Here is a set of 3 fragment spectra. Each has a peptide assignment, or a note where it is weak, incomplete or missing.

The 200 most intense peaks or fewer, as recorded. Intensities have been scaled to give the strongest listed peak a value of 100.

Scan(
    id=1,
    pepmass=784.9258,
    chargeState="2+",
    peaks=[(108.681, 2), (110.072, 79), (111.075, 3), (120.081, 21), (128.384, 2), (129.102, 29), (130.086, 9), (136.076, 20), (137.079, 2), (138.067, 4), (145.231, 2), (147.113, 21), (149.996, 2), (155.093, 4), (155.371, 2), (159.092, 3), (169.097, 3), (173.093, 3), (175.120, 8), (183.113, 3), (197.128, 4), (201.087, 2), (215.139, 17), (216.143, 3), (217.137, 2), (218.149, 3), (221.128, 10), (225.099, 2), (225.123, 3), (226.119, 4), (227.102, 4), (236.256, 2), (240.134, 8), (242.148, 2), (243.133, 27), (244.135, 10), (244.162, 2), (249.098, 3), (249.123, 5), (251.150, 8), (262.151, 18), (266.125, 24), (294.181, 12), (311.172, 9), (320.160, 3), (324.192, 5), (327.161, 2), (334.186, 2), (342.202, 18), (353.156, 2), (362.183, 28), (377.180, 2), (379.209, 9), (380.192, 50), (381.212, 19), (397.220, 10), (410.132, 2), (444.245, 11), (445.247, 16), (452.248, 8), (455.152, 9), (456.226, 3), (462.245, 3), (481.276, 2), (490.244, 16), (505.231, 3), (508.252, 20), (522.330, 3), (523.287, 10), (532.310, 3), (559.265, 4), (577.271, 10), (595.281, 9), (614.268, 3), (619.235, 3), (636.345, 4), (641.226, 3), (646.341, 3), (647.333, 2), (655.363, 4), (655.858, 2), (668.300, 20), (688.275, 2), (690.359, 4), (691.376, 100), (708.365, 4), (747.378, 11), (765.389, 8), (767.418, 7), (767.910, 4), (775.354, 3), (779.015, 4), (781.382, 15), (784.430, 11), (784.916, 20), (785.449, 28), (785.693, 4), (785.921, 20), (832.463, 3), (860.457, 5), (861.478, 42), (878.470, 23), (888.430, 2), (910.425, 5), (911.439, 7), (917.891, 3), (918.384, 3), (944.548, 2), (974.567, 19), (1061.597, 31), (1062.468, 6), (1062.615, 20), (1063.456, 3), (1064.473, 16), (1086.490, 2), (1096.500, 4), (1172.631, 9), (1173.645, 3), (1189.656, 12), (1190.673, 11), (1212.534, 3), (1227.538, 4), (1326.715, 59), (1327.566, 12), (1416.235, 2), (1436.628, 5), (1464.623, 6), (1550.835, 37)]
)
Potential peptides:
1) ELHQSLGIPAAASFK 0.99
PTMs: none
Backbone bonds with an ion: 12 of 14
Annotated peaks: 110.072 -> immonium H; 111.075 -> immonium H M+1; 120.081 -> immonium F; 129.102 -> y1-18; 130.086 -> y1-17; 147.113 -> y1; 169.097 -> int(PA); 215.139 -> a2; 216.143 -> a2 M+1; 225.123 -> b2-18; 240.134 -> int(PAA); 243.133 -> b2; 244.135 -> b2 M+1; 251.150 -> int(LH); 266.125 -> int(HQ); 294.181 -> y2; 311.172 -> int(PAAA); 353.156 -> int(HQS); 362.183 -> b3-18; 377.180 -> int(AASF); 379.209 -> int(LHQ); 380.192 -> b3; 381.212 -> y3; 452.248 -> y4; 490.244 -> b4-18; 508.252 -> b4; 523.287 -> y5; 577.271 -> b5-18; 595.281 -> b5; 690.359 -> b6-18; 691.376 -> y7; 708.365 -> b6; 747.378 -> b7-18; 765.389 -> b7; 860.457 -> b8-18; 861.478 -> y9; 878.470 -> b8; 974.567 -> y10; 1061.597 -> y11; 1172.631 -> y12-17; 1189.656 -> y12; 1326.715 -> y13

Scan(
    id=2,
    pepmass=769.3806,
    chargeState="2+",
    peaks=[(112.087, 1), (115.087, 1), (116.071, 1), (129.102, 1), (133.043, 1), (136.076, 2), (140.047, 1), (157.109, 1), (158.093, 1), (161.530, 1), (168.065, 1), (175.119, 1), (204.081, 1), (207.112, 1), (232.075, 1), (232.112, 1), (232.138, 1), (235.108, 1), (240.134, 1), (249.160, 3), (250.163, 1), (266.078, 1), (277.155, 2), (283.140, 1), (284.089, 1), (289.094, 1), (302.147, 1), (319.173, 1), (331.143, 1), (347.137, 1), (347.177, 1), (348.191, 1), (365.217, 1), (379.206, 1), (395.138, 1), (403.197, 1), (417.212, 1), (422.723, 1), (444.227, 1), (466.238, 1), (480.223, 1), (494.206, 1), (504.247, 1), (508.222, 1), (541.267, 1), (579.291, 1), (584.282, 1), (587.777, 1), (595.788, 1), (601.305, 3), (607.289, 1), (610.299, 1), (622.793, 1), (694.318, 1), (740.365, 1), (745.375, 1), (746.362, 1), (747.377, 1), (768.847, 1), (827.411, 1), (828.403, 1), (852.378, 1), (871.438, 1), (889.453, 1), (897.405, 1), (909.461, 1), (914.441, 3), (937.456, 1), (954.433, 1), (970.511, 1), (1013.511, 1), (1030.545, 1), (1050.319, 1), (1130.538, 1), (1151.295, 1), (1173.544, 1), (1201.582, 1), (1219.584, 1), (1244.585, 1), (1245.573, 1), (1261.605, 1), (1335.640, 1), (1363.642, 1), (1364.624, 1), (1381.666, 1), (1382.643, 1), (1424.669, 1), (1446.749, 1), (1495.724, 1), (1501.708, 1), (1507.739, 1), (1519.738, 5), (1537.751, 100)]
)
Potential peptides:
1) LYAC[Carbamidomethyl]VSSRPGQSGR 0.60
2) anything else 0.40
Annotated peaks: 112.087 -> immonium R-17; 133.043 -> immonium C(cam); 136.076 -> immonium Y; 157.109 -> y1-18; 158.093 -> y1-17; 175.119 -> y1; 232.138 -> y2; 249.160 -> a2; 250.163 -> a2 M+1; 277.155 -> b2; 302.147 -> y3-17; 319.173 -> y3; 348.191 -> b3; 379.206 -> y7^2+; 422.723 -> y8^2+; 466.238 -> y9^2+; 504.247 -> y5; 508.222 -> b4; 584.282 -> y6-17; 595.788 -> y11^2+; 601.305 -> y6; 607.289 -> b5; 610.299 -> b11^2+; 622.793 -> y12-17^2+; 694.318 -> b6; 827.411 -> y8-17; 909.461 -> a8; 914.441 -> y9-17; 937.456 -> b8; 1013.511 -> y10-17; 1030.545 -> y10; 1173.544 -> y11-17; 1201.582 -> b11-18; 1219.584 -> b11; 1244.585 -> y12-17; 1261.605 -> y12; 1335.640 -> a13; 1363.642 -> b13; 1424.669 -> y13; 1537.751 -> parent

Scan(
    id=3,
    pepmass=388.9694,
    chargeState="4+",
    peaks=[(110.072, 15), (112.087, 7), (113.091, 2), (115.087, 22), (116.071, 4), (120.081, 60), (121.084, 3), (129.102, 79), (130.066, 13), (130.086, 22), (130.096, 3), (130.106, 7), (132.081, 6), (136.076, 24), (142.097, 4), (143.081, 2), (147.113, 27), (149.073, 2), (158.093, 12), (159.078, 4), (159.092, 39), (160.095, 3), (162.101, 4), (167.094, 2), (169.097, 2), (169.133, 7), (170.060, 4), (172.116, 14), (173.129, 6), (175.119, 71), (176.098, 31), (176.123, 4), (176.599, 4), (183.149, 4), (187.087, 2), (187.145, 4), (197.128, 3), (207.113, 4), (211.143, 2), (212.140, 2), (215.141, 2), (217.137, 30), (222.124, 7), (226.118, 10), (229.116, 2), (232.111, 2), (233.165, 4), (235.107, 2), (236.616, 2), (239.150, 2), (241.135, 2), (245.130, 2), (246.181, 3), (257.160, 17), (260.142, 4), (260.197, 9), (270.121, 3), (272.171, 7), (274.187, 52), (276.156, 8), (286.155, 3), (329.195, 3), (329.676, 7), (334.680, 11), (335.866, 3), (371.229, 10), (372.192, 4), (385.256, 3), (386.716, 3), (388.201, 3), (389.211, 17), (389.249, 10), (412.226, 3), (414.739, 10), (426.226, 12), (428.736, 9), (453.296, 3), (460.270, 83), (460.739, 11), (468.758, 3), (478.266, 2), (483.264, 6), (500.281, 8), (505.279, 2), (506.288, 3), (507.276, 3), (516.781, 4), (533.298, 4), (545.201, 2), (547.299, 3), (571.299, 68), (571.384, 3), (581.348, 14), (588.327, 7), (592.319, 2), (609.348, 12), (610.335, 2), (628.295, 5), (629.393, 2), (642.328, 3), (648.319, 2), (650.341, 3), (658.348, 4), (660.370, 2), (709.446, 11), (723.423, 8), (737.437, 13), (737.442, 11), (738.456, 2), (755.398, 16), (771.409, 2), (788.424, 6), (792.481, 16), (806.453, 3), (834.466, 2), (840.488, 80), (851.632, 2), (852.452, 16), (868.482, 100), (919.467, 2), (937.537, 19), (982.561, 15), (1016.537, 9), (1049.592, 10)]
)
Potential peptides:
1) MKQNRPIPQWVR 0.98
PTMs: none
Backbone bonds with an ion: 8 of 11
Annotated peaks: 112.087 -> immonium R-17; 113.091 -> immonium R-17 M+1; 158.093 -> y1-17; 159.092 -> immonium W; 160.095 -> immonium W M+1; 175.119 -> y1; 176.123 -> y1 M+1; 222.124 -> y3-17^2+; 257.160 -> y2-17; 260.142 -> b2; 274.187 -> y2; 286.155 -> y4-17^2+; 329.676 -> b5^2+; 334.680 -> y5-17^2+; 460.270 -> y3; 547.299 -> b9^2+; 571.299 -> y4-17; 588.327 -> y4; 658.348 -> b5; 755.398 -> b6; 840.488 -> a7; 868.482 -> b7

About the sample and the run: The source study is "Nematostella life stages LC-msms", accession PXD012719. Taxonomy: Nematostella vectensis. enzyme=trypsin. Data acquired on Q Exactive. Fragment m/z values are singly charged equivalents where a charge could be assigned, and as recorded otherwise.